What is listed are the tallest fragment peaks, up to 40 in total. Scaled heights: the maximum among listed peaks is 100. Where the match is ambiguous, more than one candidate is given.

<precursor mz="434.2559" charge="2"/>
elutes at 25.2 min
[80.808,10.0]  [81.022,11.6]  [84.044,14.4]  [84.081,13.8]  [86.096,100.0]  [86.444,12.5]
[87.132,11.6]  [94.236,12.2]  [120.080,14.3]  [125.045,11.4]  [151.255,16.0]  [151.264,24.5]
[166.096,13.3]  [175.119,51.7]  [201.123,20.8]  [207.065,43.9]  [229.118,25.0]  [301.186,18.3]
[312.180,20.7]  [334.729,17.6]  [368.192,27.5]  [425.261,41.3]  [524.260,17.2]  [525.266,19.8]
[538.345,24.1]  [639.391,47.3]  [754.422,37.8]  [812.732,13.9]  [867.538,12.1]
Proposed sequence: LDTLLHR [almost certain]
Monoisotopic mass: 866.4974 Da
Error: -0.2 ppm
Share of listed intensity explained: 52%
Cleavages seen: 6 of 6
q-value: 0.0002
Residues whose order the peaks leave open: none
Assignments:
m/z 86.10: Imm-L/I
m/z 175.12: y1
m/z 201.12: a2
m/z 229.12: b2
m/z 312.18: y2
m/z 425.26: y3
m/z 538.35: y4
m/z 639.39: y5
m/z 754.42: y6

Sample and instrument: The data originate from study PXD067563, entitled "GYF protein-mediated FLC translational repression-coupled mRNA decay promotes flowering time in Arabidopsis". The sample material stems from Arabidopsis thaliana. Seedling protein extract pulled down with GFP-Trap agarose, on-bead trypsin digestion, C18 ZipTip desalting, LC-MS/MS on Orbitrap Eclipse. Experimental condition: material: seedlings; time: 1 week old; genotype: wild type; treatment: GFP-Trap pull-down; extract: GFP-Trap immunoprecipitate, on-bead digest. The enzyme used for digestion was trypsin. Fragmentation by HCD; spectra measured on Orbitrap Eclipse.